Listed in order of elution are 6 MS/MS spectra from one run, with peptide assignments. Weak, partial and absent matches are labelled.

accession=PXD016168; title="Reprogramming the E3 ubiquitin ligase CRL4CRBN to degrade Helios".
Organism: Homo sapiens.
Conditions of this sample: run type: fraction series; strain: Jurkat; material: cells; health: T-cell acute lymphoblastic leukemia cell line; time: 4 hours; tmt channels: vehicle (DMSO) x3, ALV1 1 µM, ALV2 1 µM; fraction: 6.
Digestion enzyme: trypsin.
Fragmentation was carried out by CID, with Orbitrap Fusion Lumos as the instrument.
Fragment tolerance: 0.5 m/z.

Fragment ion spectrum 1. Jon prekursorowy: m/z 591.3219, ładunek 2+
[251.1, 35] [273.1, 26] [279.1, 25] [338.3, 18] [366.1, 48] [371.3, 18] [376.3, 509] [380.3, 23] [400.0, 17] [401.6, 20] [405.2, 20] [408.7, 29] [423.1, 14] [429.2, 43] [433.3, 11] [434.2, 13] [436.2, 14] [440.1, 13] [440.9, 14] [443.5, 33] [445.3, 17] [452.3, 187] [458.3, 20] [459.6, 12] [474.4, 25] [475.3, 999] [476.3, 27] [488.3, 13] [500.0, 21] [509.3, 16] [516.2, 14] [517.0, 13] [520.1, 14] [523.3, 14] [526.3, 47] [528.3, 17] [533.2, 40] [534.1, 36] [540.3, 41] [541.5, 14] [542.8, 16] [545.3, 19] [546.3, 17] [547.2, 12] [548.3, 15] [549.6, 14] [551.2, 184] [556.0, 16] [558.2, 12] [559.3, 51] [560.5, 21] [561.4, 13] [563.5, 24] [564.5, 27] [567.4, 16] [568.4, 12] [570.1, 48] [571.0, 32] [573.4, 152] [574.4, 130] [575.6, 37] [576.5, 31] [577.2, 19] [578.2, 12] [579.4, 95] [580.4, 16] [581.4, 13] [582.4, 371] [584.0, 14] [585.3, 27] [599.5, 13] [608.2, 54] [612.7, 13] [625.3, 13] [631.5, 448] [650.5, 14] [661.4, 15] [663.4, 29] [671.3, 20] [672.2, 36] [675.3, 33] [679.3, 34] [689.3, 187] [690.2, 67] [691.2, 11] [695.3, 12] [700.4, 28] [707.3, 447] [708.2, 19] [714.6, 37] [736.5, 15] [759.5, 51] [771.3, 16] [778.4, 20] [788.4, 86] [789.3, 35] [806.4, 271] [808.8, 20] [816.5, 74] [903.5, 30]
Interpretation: DYSGQGVVK(tmt)
Probability correct: 99%
Ion assignments: 376.3 [y1]; 475.3 [y2]; 631.5 [y4]; 759.5 [y5]; 380.3 [y5(2+)]; 816.5 [y6]; 408.7 [y6(2+)]; 903.5 [y7]; 452.3 [y7(2+)]; 279.1 [b2]; 366.1 [b3]; 551.2 [b5]; 608.2 [b6]; 707.3 [b7]; 806.4 [b8]; 458.3 [y2-NH3]; 533.2 [b5-H2O]; 689.3 [b7-H2O]; 788.4 [b8-H2O]; 251.1 [a2]; 679.3 [a7]; 582.4 [p-H2O(2+)]; 476.3 [y2 13C]; 708.2 [b7 13C]

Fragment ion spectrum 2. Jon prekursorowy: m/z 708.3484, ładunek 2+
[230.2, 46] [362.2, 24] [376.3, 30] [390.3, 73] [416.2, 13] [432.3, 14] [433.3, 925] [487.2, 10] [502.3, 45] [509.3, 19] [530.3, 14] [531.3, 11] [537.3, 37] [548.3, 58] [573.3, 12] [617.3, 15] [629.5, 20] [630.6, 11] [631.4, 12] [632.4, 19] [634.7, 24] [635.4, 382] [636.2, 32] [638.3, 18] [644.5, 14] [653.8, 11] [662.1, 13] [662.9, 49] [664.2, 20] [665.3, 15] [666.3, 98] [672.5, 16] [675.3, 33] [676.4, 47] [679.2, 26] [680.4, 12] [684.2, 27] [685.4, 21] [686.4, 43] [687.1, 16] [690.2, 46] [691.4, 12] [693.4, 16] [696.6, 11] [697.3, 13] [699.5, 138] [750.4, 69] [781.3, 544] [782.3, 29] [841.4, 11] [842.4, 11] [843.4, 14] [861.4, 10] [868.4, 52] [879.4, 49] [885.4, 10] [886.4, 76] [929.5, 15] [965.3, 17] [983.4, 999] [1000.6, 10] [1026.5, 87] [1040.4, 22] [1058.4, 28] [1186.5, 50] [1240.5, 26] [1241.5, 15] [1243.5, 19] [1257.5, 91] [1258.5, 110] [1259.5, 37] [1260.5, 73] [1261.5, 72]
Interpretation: (tmt)-C(cam)FEDSN(deam)GK(tmt)
Probability correct: 99%
Ion assignments: 376.3 [y1]; 433.3 [y2]; 548.3 [y3]; 635.4 [y4]; 750.4 [y5]; 879.4 [y6]; 1026.5 [y7]; 390.3 [b1]; 537.3 [b2]; 666.3 [b3]; 781.3 [b4]; 868.4 [b5]; 983.4 [b6]; 1040.4 [b7]; 362.2 [a1]; 699.5 [p-H2O(2+)]; 636.2 [y4 13C]; 782.3 [b4 13C]

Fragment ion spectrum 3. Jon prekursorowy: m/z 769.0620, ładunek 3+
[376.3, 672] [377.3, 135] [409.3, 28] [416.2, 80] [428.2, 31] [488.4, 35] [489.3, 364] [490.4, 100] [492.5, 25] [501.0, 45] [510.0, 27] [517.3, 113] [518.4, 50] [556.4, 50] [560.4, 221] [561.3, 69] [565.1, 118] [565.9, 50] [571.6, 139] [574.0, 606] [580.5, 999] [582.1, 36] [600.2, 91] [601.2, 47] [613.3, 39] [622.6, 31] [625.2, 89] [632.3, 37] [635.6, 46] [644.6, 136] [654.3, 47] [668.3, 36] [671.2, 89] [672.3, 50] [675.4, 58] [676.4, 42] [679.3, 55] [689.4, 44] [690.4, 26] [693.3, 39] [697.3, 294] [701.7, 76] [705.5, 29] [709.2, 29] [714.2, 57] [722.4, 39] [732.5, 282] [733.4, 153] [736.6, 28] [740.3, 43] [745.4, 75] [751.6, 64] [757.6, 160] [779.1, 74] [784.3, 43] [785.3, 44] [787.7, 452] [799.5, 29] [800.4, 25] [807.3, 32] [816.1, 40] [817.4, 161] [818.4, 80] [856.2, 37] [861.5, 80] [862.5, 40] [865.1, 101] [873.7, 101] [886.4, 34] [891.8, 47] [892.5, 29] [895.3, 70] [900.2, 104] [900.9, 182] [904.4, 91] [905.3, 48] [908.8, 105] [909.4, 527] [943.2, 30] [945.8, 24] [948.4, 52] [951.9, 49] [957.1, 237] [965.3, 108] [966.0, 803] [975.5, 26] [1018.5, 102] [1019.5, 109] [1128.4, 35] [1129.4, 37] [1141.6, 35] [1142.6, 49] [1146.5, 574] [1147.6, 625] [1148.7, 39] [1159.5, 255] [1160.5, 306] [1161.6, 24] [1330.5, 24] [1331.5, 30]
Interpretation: (tmt)-SVTN(deam)GQSNQPSNEGDAIK(tmt)
Probability correct: 95%
Ion assignments: 376.3 [y1]; 489.3 [y2]; 560.4 [y3]; 675.4 [y4]; 732.5 [y5]; 861.5 [y6]; 975.5 [y7]; 1159.5 [y9]; 580.5 [y9(2+)]; 644.6 [y10(2+)]; 416.2 [b2]; 517.3 [b3]; 632.3 [b4]; 689.4 [b5]; 817.4 [b6]; 904.4 [b7]; 1018.5 [b8]; 1146.5 [b9]; 574.0 [b9(2+)]; 787.7 [b13(2+)]; 873.7 [b15(2+)]; 909.4 [b16(2+)]; 965.3 [b17(2+)]; 377.3 [y1 13C]; 490.4 [y2 13C]; 518.4 [b3 13C]; 561.3 [y3 13C]; 733.4 [y5 13C]; 818.4 [b6 13C]; 862.5 [y6 13C]; 905.3 [b7 13C]

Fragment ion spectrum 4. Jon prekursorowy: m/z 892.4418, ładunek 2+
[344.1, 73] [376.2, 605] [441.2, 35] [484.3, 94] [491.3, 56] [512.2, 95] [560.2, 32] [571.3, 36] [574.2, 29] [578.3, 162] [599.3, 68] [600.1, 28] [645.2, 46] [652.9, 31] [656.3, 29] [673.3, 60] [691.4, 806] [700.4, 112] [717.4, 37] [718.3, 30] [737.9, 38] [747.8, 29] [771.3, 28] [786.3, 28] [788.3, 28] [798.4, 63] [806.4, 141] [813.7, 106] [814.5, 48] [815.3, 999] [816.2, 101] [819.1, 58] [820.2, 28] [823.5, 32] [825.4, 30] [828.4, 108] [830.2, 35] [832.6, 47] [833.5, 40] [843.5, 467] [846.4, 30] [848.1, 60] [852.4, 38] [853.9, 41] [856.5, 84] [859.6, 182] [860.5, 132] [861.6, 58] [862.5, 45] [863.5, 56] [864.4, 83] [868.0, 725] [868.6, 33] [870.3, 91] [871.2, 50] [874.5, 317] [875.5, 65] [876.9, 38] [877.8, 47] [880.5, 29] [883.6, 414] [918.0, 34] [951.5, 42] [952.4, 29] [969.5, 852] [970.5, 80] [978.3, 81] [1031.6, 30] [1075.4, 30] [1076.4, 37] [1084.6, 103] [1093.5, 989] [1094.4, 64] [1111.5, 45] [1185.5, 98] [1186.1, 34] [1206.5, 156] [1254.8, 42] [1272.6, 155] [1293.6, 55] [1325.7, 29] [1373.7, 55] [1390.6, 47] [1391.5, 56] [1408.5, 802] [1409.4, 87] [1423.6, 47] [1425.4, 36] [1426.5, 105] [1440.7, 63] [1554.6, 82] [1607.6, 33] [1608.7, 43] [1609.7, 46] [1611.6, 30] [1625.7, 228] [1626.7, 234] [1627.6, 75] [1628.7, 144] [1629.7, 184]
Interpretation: (tmt)-NN(-nh3)ASTDYDLSDK(tmt)
Probability correct: 75%
Ion assignments: 376.2 [y1]; 491.3 [y2]; 578.3 [y3]; 691.4 [y4]; 806.4 [y5]; 969.5 [y6]; 1084.6 [y7]; 1185.5 [y8]; 1272.6 [y9]; 1440.7 [y11]; 344.1 [b1]; 441.2 [b2]; 512.2 [b3]; 599.3 [b4]; 700.4 [b5]; 815.3 [b6]; 978.3 [b7]; 1093.5 [b8]; 1206.5 [b9]; 1293.6 [b10]; 1408.5 [b11]; 673.3 [y4-H2O]; 951.5 [y6-H2O]; 1325.7 [y10-H2O]; 1423.6 [y11-NH3]; 798.4 [b6-NH3]; 1075.4 [b8-H2O]; 1076.4 [b8-NH3]; 1390.6 [b11-H2O]; 1391.5 [b11-NH3]; 484.3 [a3]; 571.3 [a4]; 883.6 [p-H2O(2+)]; 600.1 [b4 13C]; 816.2 [b6 13C]; 970.5 [y6 13C]; 1094.4 [b8 13C]; 1409.4 [b11 13C]

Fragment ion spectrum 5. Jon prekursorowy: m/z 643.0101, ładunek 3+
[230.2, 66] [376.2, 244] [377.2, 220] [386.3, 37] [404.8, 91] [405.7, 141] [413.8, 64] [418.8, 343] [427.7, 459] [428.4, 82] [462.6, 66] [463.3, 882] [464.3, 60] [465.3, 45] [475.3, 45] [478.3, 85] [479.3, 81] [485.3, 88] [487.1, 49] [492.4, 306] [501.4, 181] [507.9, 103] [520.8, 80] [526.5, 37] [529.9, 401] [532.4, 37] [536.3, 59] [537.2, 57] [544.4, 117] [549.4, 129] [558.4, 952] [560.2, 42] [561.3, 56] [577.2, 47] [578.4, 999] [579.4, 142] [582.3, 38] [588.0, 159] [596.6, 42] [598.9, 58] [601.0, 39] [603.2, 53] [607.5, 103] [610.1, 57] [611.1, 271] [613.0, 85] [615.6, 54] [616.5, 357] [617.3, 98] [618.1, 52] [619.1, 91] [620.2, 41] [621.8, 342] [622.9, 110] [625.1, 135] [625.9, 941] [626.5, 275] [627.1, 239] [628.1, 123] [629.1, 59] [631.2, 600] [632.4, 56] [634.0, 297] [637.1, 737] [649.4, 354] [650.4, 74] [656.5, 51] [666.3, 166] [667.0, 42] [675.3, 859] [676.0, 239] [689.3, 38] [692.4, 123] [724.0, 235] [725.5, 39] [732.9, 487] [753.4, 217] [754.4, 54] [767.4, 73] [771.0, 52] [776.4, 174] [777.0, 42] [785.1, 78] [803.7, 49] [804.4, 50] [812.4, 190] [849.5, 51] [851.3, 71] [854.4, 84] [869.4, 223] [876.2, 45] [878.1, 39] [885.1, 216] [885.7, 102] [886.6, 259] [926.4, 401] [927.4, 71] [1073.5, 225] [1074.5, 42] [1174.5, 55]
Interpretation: (tmt)-GVVMHTFGGYAN(deam)SK(tmt)
Probability correct: 99%
Ion assignments: 376.2 [y1]; 463.3 [y2]; 578.4 [y3]; 649.4 [y4]; 812.4 [y5]; 869.4 [y6]; 926.4 [y7]; 1073.5 [y8]; 1174.5 [y9]; 588.0 [y9(2+)]; 656.5 [y10(2+)]; 386.3 [b2]; 485.3 [b3]; 616.5 [b4]; 753.4 [b5]; 854.4 [b6]; 427.7 [b6(2+)]; 501.4 [b7(2+)]; 529.9 [b8(2+)]; 558.4 [b9(2+)]; 675.3 [b11(2+)]; 732.9 [b12(2+)]; 776.4 [b13(2+)]; 561.3 [y3-NH3]; 492.4 [b7-H2O(2+)]; 549.4 [b9-H2O(2+)]; 666.3 [b11-H2O(2+)]; 724.0 [b12-H2O(2+)]; 637.1 [p-H2O(3+)]; 464.3 [y2 13C]; 579.4 [y3 13C]; 617.3 [b4 13C]; 650.4 [y4 13C]; 754.4 [b5 13C]; 927.4 [y7 13C]; 1074.5 [y8 13C]

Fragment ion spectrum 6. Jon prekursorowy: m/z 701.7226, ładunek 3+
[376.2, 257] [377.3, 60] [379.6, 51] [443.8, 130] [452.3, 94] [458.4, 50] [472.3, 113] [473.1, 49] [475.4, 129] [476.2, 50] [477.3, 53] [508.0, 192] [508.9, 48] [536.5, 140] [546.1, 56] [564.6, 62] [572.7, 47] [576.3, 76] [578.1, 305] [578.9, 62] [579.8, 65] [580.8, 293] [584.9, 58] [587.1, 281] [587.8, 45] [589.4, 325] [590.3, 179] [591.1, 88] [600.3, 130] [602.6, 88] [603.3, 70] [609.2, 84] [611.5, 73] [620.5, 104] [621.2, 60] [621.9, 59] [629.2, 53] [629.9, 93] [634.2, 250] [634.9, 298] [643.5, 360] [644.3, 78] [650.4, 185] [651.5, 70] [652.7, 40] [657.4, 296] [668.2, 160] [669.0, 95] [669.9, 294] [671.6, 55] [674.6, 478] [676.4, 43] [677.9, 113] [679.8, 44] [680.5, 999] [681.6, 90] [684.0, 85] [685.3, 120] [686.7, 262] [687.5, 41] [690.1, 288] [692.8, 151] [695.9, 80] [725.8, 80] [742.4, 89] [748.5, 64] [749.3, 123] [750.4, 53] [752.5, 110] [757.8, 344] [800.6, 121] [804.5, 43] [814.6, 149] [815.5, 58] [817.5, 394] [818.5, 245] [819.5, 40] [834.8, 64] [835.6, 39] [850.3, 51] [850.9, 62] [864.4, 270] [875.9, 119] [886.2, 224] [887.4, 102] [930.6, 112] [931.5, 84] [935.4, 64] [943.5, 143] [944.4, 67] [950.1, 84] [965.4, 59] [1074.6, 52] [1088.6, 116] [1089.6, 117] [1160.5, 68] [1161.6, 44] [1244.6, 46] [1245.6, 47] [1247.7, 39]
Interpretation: (tmt)-C(cam)M(ox)IVHQGTILDNVK(tmt) selected as M+1
Probability correct: 98%
Ion assignments: 376.2 [y1]; 475.4 [y2]; 589.4 [y3]; 817.5 [y5]; 930.6 [y6]; 1088.6 [y8]; 650.4 [b3]; 749.3 [b4]; 443.8 [b5(2+)]; 587.1 [b8(2+)]; 643.5 [b9(2+)]; 757.8 [b11(2+)]; 814.6 [b12(2+)]; 578.1 [b8-H2O(2+)]; 508.0 [b6(2+) or y7-NH3(2+)]; 536.5 [b7(2+) or y8-NH3(2+)]; 377.3 [y1 13C]; 651.5 [b3 13C]; 750.4 [b4 13C]; 818.5 [y5 13C]; 931.5 [y6 13C]